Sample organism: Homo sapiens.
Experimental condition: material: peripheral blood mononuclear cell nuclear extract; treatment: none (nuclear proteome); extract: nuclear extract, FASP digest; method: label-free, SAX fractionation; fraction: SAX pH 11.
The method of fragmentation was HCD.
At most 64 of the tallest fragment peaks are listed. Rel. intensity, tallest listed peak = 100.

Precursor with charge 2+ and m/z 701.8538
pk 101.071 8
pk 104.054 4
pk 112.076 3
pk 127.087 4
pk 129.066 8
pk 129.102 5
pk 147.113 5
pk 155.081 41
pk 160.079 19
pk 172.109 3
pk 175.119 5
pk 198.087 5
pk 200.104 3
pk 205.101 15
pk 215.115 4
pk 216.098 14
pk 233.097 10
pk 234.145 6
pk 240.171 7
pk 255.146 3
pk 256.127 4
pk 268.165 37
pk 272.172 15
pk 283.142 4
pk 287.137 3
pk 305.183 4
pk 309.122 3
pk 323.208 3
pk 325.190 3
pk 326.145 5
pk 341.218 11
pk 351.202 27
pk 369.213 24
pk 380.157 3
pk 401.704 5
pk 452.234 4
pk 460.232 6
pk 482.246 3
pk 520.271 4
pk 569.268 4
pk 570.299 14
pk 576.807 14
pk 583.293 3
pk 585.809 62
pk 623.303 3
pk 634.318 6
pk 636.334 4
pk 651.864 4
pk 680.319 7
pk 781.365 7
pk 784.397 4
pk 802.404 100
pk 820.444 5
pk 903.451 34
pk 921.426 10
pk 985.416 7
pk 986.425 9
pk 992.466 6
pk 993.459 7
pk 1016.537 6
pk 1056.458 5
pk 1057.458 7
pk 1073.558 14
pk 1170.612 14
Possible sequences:
1. MTPGLTPANSQASK: very high
Modified residues: none
Elemental formula: C58H99N17O21S
Monoisotopic mass: 1401.6922 Da
Error: +0.6 ppm
Cleavages seen: 11 of 13
Source protein: Treacle protein (TCOF1, Q13428)
Residues: 1207-1220
Taxon: Homo sapiens
Precursor neutral mass: 1401.693 Da
Peak identities: 101.07 -> Imm-Q; 104.05 -> Imm-M; 127.09 -> int. PG-CO; 129.10 -> y1-H2O; 147.11 -> y1; 155.08 -> int. PG; 172.11 -> int. QA-CO; 198.09 -> int. SQ-H2O; 200.10 -> int. QA; 205.10 -> a2; 216.10 -> int. SQ; 233.10 -> b2; 234.15 -> y2; 256.13 -> int. TPG; 268.17 -> int. PGL; 283.14 -> int. PAN; 287.14 -> int. SQA; 305.18 -> y3; 369.21 -> int. TPGL; 401.70 -> y8^2; 452.23 -> y9^2; 482.25 -> b5-H2O; 520.27 -> y5; 569.27 -> int. PANSQA; 576.81 -> y12-H2O^2; 583.29 -> b6-H2O; 585.81 -> y12^2; 634.32 -> y6; 636.33 -> y13^2; 784.40 -> y8-H2O; 802.40 -> y8; 903.45 -> y9; 1016.54 -> y10; 1073.56 -> y11; 1170.61 -> y12